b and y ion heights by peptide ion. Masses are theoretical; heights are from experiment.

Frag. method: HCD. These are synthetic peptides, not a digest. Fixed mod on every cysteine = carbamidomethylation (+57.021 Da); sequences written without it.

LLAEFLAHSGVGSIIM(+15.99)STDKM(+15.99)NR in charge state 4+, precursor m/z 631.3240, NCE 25
175.119:65 y1
227.175:2350 b2
282.650:253 y4^2
298.213:324 b3
427.255:113 b4
507.721:75 y8^2
564.263:206 y9^2
574.324:121 b5
588.950:146 y16^3
612.629:304 y17^3
650.324:236 y18^3
692.832:404 y12^2
699.347:1093 y19^3
742.361:1213 y20^3
742.366:1213 y13^2
745.378:679 b21^3
766.040:10000 y21^3
770.877:202 y14^2
803.735:1555 y22^3
814.393:324 y15^2
867.399:118 y7
882.922:300 y16^2
918.441:225 y17^2
1039.557:98 b10

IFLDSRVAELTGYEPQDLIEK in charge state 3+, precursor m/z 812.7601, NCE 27
147.113:1384 y1
261.160:3403 b2
276.155:1042 y2
374.244:558 b3
389.239:505 y3
421.735:3467 y7^2
516.280:1135 b9^2
572.822:554 b10^2
623.346:1121 b11^2
842.462:10000 y7
902.509:966 b8
971.504:1772 y8
974.505:897 y17^2
1031.552:3186 b9
1032.018:920 y18^2
1134.568:1143 y9
1144.636:1714 b10
1162.094:803 y20^2
1191.589:2759 y10
1245.684:926 b11
1292.637:1163 y11
1302.705:1261 b12
1465.769:456 b13
1594.811:446 b14

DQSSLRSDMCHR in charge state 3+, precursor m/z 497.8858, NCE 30
175.119:673 y1
236.608:61 y3^2
244.093:1193 b2
302.128:317 y4^2
312.178:208 y2
331.125:67 b3
403.158:42 y6^2
472.209:975 y3
481.208:321 y7^2
537.750:754 y8^2
581.266:2311 y9^2
603.249:546 y4
624.782:10000 y10^2
688.812:85 y11^2
805.308:218 y6

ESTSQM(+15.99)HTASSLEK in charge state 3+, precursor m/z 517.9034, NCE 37
147.113:10000 y1
217.082:1224 b2
276.155:4719 y2
389.239:1886 y3
436.727:3157 y8^2
476.271:2898 y4
510.245:4443 y9^2
563.304:6670 y5
617.790:8457 y11^2
634.341:7456 y6
668.314:1896 y12^2
735.388:8340 y7
872.447:6851 y8
1019.483:1874 y9

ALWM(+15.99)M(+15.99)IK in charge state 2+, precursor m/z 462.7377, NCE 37
147.113:3977 y1
185.128:4792 b2
260.197:3088 y2
370.677:1074 y5^2
407.232:9067 y3
518.243:331 b4
554.268:10000 y4
740.347:7290 y5
853.431:206 y6

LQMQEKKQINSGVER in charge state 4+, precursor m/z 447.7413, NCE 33
175.119:2671 y1
202.119:208 y3^2
242.150:2362 b2
274.145:372 y5^2
304.162:2986 y2
373.190:175 b3
387.709:122 y7^2
403.230:2073 y3
443.744:410 b7^2
460.251:4690 y4
472.592:291 y12^3
501.249:190 b4
507.774:432 b8^2
515.786:1014 y9^2
516.272:3049 y13^3
547.283:10000 y5
558.958:834 y14^3
564.316:312 b9^2
579.833:1603 y10^2
621.337:131 b10^2
644.354:1328 y11^2
661.326:4934 y6
708.384:1136 y12^2
773.904:580 y13^2
774.410:1863 y7
886.482:488 b7
902.469:1046 y8
1014.540:173 b8
1030.564:406 y9

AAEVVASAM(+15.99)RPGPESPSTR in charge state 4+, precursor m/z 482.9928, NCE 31
143.081:9536 b2
175.119:2878 y1
230.629:5596 y4^2
272.124:10000 b3
274.145:1818 y5^2
363.199:2810 y3
371.193:8174 b4
387.193:1534 y7^2
460.251:8623 y4
470.261:3059 b5
542.281:1135 y10^2
547.283:4519 y5
615.798:3342 y11^2
651.317:3083 y12^2
694.833:6421 y13^2
699.367:990 b8
730.352:7817 y14^2
779.886:2417 y15^2
829.420:1875 y16^2

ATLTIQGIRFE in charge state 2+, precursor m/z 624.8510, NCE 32
148.060:189 y1
173.092:1572 b2
286.176:437 b3
295.129:653 y2
375.201:180 y6^2
387.224:1865 b4
431.743:246 y7^2
451.230:2117 y3
500.308:214 b5
538.809:100 y9^2
551.324:43 b10^2
564.314:781 y4
621.336:7036 y5
628.366:58 b6
685.388:87 b7
749.394:10000 y6
862.478:5449 y7
954.573:513 b9
963.526:6704 y8
1076.610:1833 y9
1177.658:54 y10

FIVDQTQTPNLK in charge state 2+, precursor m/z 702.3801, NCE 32
147.113:600 y1
260.197:753 y2
261.160:9639 b2
360.228:616 b3
374.240:461 y3
465.256:110 y8^2
471.293:10000 y4
475.255:483 b4
572.340:2681 y5
603.314:127 b5
700.399:1180 y6
704.361:119 b6
801.446:2571 y7
929.505:1116 y8
933.468:51 b8
1044.532:3855 y9
1143.600:4094 y10
1256.684:116 y11

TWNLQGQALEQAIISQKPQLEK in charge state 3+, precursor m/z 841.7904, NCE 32
147.113:1167 y1
276.155:564 y2
288.134:10000 b2
389.239:1035 y3
402.177:5298 b3
515.261:1885 b4
535.814:550 y9^2
614.351:7310 y5
643.320:456 b5
691.904:374 y12^2
742.446:2268 y6
756.425:561 y13^2
812.967:448 y14^2
848.486:1056 y15^2
870.504:546 y7
912.515:756 y16^2
941.026:2644 y17^2
957.536:4556 y8
1005.055:1076 y18^2
1012.521:361 b9
1061.597:825 y19^2
1070.620:4136 y9
1118.618:1037 y20^2
1183.704:2373 y10
1254.742:1504 y11
1382.800:1088 y12
1511.843:1256 y13
1624.927:554 y14

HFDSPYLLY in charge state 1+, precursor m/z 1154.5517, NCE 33
285.135:10000 b2
295.165:486 y2
400.162:5649 b3
408.249:204 y3
487.194:8726 b4
584.246:1182 b5
668.365:977 y5
747.310:5220 b6
860.394:6289 b7
973.478:3203 b8